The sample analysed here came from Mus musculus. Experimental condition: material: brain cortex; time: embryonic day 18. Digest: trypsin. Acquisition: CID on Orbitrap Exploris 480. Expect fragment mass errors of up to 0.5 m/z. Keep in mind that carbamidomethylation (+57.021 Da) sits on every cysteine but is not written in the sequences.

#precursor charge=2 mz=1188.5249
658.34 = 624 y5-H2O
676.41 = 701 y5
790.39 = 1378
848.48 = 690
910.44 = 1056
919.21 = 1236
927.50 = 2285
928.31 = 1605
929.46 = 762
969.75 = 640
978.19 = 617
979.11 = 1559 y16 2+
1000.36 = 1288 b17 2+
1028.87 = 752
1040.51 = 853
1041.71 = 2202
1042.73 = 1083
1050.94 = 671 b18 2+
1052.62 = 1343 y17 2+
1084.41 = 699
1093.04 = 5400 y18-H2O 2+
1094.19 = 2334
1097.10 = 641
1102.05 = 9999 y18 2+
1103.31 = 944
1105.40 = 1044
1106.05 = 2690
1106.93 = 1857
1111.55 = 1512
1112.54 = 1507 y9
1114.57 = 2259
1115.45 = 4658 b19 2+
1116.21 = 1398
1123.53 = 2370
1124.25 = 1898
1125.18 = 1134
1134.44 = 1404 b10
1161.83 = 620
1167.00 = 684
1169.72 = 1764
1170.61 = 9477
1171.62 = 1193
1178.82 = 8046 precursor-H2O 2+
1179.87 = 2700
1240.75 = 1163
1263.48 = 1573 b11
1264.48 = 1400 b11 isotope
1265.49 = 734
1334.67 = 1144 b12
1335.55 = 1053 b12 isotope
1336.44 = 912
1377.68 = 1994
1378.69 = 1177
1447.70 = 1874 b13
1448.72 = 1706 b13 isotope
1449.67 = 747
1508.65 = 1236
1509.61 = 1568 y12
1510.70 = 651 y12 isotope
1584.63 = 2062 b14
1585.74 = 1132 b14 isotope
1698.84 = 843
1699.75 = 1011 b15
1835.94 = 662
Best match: GDVFTCSVMHEALHN[Deamidated]HYTQK via the M+1 peak (0.90)
Elemental formula: C102H151N29O33S2
Calculated mass: 2374.0471 Da
Intensity explained: 46%
Bonds covered: 13 of 19